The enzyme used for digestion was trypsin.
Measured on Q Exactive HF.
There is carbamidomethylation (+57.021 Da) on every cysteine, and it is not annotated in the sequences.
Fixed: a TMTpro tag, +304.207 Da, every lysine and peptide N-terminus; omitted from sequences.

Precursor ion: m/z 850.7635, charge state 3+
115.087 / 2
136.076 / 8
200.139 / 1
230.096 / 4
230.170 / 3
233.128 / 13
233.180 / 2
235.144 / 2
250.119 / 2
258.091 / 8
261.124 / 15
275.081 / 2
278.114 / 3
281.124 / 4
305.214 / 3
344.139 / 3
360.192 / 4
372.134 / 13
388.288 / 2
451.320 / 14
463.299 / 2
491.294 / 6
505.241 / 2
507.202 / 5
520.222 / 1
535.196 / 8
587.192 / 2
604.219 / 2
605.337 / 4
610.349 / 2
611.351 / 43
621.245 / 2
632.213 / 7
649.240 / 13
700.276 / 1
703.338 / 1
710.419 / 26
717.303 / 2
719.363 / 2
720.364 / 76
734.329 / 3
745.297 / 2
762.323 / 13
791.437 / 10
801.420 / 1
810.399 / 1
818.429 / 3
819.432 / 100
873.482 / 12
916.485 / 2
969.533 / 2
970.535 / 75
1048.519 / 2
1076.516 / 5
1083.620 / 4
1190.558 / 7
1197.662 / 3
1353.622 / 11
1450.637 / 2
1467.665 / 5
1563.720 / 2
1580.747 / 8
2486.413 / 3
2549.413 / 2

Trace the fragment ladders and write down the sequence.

At charge 3+, a precursor m/z of 850.7635 gives a neutral mass of 2549.269 Da.

Reading from the C-terminal end, the y series starts at water plus a proton (19.018):
y1 451.320: +432.302 = K(+304.21)
y2 611.351: +160.031 = C(+57.02)
y3 710.419: +99.068 = V
y4 873.482: +163.063 = Y
y5 970.535: +97.053 = P
y6 1083.620: +113.085 = L/I
y7 1197.662: +114.042 = N
MH+ minus the last y ion: 1352.61 = a gap (residues unknown)

The b ladder begins at 1.007 (a proton) and is read from the N-terminus:
b1 491.294: +490.287 = W with the terminal +304.21
b2 605.337: +114.043 = N
b3 720.364: +115.027 = D
b4 819.432: +99.068 = V
b5 916.485: +97.053 = P
b6 1076.516: +160.031 = C(+57.02)
b7 1190.558: +114.042 = N
b8 1353.622: +163.064 = Y
b9 1467.665: +114.043 = N
b10 1580.747: +113.082 = L/I

matched_peptide = WNDVPCNYNLPYVCK; calculated_mass = 2549.269 Da. The mass differences alone cannot distinguish L from I.

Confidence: 99%
Peak identities: {"451.320": "y1+ +K", "611.351": "y2+ +C", "710.419": "y3+ +V", "873.482": "y4+ +Y", "970.535": "y5+ +P", "1083.620": "y6+ +L", "1197.662": "y7+ +N", "491.294": "b1+ +W", "605.337": "b2+ +N", "720.364": "b3+ +D", "819.432": "b4+ +V", "916.485": "b5+ +P", "1076.516": "b6+ +C", "1190.558": "b7+ +N", "1353.622": "b8+ +Y", "1467.665": "b9+ +N", "1580.747": "b10+ +L", "703.338": "b3-NH3+", "801.420": "b4-H2O+", "1450.637": "b9-NH3+", "1563.720": "b10-NH3+", "463.299": "a1+", "791.437": "a4+", "1048.519": "a6+", "230.096": "int(PC-CO)", "233.128": "int(PY-CO)", "250.119": "int(NY-CO)", "258.091": "int(PC)", "261.124": "int(PY)", "275.081": "int(CN)", "278.114": "int(NY)", "360.192": "int(PYV)", "372.134": "int(PCN)", "505.241": "int(NYNL)", "520.222": "int(PYVC)", "535.196": "int(PCNY)", "649.240": "int(PCNYN)", "762.323": "int(PCNYNL)", "136.076": "immonium Y", "305.214": "cleaved tag"}